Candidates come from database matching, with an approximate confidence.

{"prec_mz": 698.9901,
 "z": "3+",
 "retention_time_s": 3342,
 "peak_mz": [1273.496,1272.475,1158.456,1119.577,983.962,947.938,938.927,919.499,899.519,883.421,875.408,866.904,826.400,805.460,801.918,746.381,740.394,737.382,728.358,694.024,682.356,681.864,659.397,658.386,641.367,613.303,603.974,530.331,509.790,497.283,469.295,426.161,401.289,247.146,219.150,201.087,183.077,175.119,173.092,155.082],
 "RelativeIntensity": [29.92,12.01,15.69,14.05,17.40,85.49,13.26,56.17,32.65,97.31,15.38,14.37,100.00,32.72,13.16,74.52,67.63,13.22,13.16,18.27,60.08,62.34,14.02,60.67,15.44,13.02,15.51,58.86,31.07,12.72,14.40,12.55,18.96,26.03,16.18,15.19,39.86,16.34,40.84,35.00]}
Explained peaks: 175.119: y1; 401.289: y3; 530.331: y4; 658.386: y5; 805.460: y6; 919.499: y7; 1119.577: y9; 681.864: y11 2+; 746.381: y12 2+; 826.400: y13 2+; 883.421: y14 2+; 947.938: y15 2+; 201.087: b2; 641.367: y5-NH3; 737.382: y12-H2O 2+; 938.927: y15-H2O 2+; 183.077: b2-H2O; 426.161: b4-H2O; 1158.456: b10-H2O; 1272.475: b11-H2O; 1273.496: b11-NH3; 173.092: a2
Candidates:
1. EAENC(cam)ESRAENFQELLR [high]
Calculated monoisotopic mass: 2093.9436 Da
Mass error: +2.3 ppm
Protein's organism: Homo sapiens
Measured neutral mass: 2093.948 Da
Residues the ladder does not order: E1-A2, S7-R8, A9-E10

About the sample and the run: The origin of the sample is Homo sapiens. Experimental condition: strain: U2OS; treatment: hydroxyurea; time: 2 h; extract: His10-SUMO-2 conjugate purification (denaturing). Protein cleavage by trypsin. Peptide fragmentation: HCD.